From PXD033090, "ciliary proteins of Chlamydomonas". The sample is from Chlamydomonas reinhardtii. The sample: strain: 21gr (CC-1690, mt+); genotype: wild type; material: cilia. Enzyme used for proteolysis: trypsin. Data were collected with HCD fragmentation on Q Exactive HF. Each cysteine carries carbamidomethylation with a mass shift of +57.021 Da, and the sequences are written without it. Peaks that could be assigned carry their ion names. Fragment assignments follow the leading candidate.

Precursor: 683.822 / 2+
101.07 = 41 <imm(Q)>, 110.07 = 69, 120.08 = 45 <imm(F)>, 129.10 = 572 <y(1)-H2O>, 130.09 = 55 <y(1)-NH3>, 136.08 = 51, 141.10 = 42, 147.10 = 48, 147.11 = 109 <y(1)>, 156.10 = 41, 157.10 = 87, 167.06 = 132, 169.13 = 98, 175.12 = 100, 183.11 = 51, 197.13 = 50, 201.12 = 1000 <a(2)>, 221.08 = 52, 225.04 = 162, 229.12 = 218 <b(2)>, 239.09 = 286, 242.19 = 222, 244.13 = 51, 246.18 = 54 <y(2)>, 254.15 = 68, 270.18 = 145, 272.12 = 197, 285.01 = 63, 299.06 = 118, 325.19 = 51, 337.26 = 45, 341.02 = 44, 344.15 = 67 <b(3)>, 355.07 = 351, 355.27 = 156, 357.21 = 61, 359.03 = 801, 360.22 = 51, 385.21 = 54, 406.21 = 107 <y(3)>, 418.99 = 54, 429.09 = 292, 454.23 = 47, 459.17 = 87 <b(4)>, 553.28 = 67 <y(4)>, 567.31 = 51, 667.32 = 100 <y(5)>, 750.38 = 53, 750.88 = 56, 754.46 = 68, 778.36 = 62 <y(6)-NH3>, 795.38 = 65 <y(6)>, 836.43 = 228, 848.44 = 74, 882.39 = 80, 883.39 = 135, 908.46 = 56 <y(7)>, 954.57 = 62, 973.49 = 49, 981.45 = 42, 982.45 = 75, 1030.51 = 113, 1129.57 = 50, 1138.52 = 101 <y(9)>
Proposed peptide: DIDDLQNFCVK
ID confidence: confident
Theoretical neutral mass: 1365.6235 Da
Matched intensity: 35%
Backbone bonds with an ion: 9 of 10
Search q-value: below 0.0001
Protein's organism: Chlamydomonas reinhardtii
Precursor neutral mass: 1365.629 Da
Order taken from the database: D1-I2